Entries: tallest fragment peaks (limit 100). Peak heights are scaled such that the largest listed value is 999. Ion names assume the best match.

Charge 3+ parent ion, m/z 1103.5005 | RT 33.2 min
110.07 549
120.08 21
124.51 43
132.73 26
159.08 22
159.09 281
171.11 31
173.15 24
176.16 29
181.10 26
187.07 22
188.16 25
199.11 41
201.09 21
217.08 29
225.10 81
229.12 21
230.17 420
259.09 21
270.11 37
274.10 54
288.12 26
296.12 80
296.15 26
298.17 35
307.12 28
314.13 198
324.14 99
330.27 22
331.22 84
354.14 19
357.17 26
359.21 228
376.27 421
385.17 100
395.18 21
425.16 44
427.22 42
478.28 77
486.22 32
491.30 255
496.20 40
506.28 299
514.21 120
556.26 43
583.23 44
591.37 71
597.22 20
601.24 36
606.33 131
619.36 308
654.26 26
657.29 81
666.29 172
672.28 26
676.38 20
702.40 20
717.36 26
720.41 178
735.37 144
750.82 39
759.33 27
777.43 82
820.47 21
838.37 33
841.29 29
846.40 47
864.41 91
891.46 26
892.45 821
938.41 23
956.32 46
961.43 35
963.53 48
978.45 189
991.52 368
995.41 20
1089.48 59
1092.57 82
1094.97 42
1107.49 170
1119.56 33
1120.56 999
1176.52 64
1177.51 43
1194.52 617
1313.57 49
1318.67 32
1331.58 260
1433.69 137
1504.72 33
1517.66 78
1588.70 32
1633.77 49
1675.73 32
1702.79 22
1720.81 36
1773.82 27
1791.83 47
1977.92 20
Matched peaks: 110.07 immonium H, 120.08 immonium F, 159.08 TG internal, 159.09 immonium W, 171.11 PT-CO internal, 181.10 PT-H2O internal, 187.07 DA internal, 199.11 PT internal, 201.09 AE internal, 217.08 TD internal, 225.10 HS internal, 229.12 VE internal, 230.17 intact tag, 259.09 EE internal, 270.11 TDA-H2O internal, 274.10 TGD internal, 288.12 TDA internal, 296.12 PTD-H2O internal, 296.15 WH-CO internal, 314.13 PTD internal, 324.14 WH internal, 331.22 a(1), 354.14 HSE internal, 359.21 b(1), 376.27 y(1), 385.17 PTDA internal, 395.18 AWH internal, 427.22 VEPT internal, 478.28 a(2), 491.30 y(2), 506.28 b(2), 514.21 PTDAE internal, 591.37 a(3), 601.24 PTDAES internal, 606.33 y(3), 619.36 b(3), 657.29 y(9)-H2O++, 666.29 y(9)++, 702.40 b(4)-H2O, 717.36 y(4)-H2O, 720.41 b(4), 735.37 y(4), 750.82 y(10)-NH3++, 759.33 y(10)++, 777.43 b(5), 838.37 y(12)++, 846.40 y(5)-H2O, 864.41 y(5), 892.45 b(6), 938.41 y(14)++, 961.43 y(6)-NH3, 963.53 a(7), 978.45 y(6), 991.52 b(7), 1089.48 y(7)-H2O, 1092.57 a(8), 1094.97 y(17)++, 1107.49 y(7), 1120.56 b(8), 1176.52 y(8)-H2O, 1177.51 y(8)-NH3, 1194.52 y(8), 1313.57 y(9)-H2O, 1318.67 b(10), 1331.58 y(9), 1433.69 b(11), 1504.72 b(12), 1517.66 y(10), 1588.70 y(11), 1633.77 b(13), 1675.73 y(12), 1702.79 b(14)-H2O, 1720.81 b(14), 1773.82 b(15)-H2O, 1791.83 b(15), 1977.92 b(16)
Peptide: (tmt)-EFITGDVEPTDAESAWHSENEEDDK(tmt)
ID confidence: very strong
Modifications: a TMT 6/10/11-plex tag on the N-terminus and a TMT 6/10/11-plex tag on K25 | Calculated mass: 3307.5046 Da | Mass error: -7.5 ppm | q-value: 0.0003

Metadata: Digestion of the proteins employed trypsin. Fragmentation: HCD.